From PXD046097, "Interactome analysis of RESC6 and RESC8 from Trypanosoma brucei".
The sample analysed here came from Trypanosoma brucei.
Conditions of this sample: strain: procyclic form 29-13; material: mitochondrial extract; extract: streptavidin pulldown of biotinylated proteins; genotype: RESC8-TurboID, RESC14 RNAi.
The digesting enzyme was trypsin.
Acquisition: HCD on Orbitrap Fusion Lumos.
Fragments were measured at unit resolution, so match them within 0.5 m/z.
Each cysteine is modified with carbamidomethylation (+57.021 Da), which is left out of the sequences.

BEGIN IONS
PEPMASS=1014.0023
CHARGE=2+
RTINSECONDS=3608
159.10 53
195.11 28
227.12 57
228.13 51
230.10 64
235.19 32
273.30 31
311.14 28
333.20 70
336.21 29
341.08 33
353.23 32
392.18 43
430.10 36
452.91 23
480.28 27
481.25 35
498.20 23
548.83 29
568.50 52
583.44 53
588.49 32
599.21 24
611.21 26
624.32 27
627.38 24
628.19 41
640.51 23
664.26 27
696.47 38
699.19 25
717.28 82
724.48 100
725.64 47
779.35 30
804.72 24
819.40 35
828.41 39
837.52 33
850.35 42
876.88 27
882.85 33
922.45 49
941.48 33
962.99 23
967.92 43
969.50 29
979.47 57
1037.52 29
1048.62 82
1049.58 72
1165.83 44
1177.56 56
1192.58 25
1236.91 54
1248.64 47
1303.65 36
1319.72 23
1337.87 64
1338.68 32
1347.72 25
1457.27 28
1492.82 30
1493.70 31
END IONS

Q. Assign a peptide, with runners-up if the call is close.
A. {"YVSGKEDAEPNLPFFWK": "near certain, 99%"}

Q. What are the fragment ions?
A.
m/z 333.20: y2 +WK
m/z 480.28: y3 +F
m/z 627.38: y4 +F
m/z 724.48: y5 +P
m/z 837.52: y6 +L
m/z 1048.62: y8 +PN
m/z 1177.56: y9 +E
m/z 1248.64: y10 +A
m/z 1492.82: y12 +ED
m/z 882.85: y15(2+) +SGK
m/z 664.26: b6
m/z 779.35: b7 +D
m/z 850.35: b8 +A
m/z 979.47: b9 +E
m/z 1303.65: b12 +PNL
m/z 819.40: y6-H2O
m/z 235.19: a2
m/z 159.10: immonium W
m/z 725.64: y5 M+1
m/z 1493.70: y12 M+1

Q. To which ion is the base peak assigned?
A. The ion y5 accounts for m/z 724.48: the last 5 residues (PFFWK), charge 1+.

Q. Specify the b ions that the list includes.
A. b6, b7, b8, b9 and b12.